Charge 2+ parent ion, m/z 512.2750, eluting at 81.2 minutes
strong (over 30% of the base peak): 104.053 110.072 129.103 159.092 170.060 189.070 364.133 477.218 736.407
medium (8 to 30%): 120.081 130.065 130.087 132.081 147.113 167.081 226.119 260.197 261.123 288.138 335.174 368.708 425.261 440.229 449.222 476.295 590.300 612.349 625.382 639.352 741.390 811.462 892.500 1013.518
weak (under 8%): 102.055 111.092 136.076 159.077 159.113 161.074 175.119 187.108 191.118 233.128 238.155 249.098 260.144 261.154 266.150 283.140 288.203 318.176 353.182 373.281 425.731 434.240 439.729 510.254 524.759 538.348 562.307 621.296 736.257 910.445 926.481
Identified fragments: {"y(1) +K": 147.113, "y(2) +I": 260.197, "y(3) +I": 373.281, "y(4) +C": 476.295, "y(5) +Y": 639.352, "y(6) +P": 736.407, "y(6)^2+": 368.708, "y(8) +GV": 892.500, "b(2) +MG": 189.070, "b(3) +V": 288.138, "y(1)-H2O": 129.103, "y(1)-NH3": 130.087, "a(2)": 161.074, "a(3)": 260.144, "internal PYC": 364.133, "internal PYCI": 477.218, "internal PYCII": 590.300, "imm. M": 104.053, "imm. Y": 136.076}
First choice: MGVPYCIIK (confidence 0.99)
Mods: none; Elemental formula: C47H78N10O11S2; Monoisotopic mass: 1022.5293 Da; Mass error: +6.0 ppm; Matched intensity: 52%; Bond coverage: 8 of 8; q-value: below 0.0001; Stretches of unproven order: none

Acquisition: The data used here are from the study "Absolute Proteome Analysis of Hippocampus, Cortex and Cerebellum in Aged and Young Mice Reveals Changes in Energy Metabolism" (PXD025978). The origin of the sample is Mus musculus. The sample: strain: C57BL/10J; extract: SDS lysate, MED FASP LysC and trypsin digest. Proteins were proteolysed with trypsin. Setup: Q Exactive HF, HCD.